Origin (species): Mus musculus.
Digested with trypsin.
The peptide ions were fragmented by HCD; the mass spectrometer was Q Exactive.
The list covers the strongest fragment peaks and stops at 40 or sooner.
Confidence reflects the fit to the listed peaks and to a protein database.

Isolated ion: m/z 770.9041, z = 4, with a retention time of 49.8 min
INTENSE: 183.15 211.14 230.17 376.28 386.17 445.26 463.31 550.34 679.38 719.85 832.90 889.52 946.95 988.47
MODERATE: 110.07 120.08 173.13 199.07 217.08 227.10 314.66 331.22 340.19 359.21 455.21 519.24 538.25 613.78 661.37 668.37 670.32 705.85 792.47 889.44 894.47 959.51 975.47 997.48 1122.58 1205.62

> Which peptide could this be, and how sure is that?
* [+229.1629]-EC[+57.0215]HDPSDRLVPELDTVVPLESSK[+229.1629] (confident)

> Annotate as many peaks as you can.
376.28 y1, 463.31 y2, 550.34 y3, 679.38 y4, 792.47 y5, 889.52 y6, 445.26 y6^2+, 359.21 b1, 519.24 b2, 386.17 b4^2+, 613.78 b8^2+, 670.32 b9^2+, 719.85 b10^2+, 832.90 b12^2+, 889.44 b13^2+, 946.95 b14^2+, 997.48 b15^2+, 661.37 y4-H2O, 988.47 b15-H2O^2+, 331.22 a1, 183.15 int PL-CO, 199.07 int DT-H2O, 211.14 int PL, 217.08 int DT, 227.10 int PE, 340.19 int PEL, 455.21 int PELD, 668.37 int PSDRLV, 110.07 imm. H, 230.17 intact tag

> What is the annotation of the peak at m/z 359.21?
m/z 359.21 corresponds to b1, i.e. the first residue (E), charge 1+.

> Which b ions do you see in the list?
b1, b2, b4, b8, b9, b10, b12, b13, b14 and b15.

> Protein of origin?
Propionyl-CoA carboxylase beta chain, mitochondrial (Pccb, Q99MN9), residues 292 to 314.

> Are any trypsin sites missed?
Missed cleavages: 1; C-terminal to R8.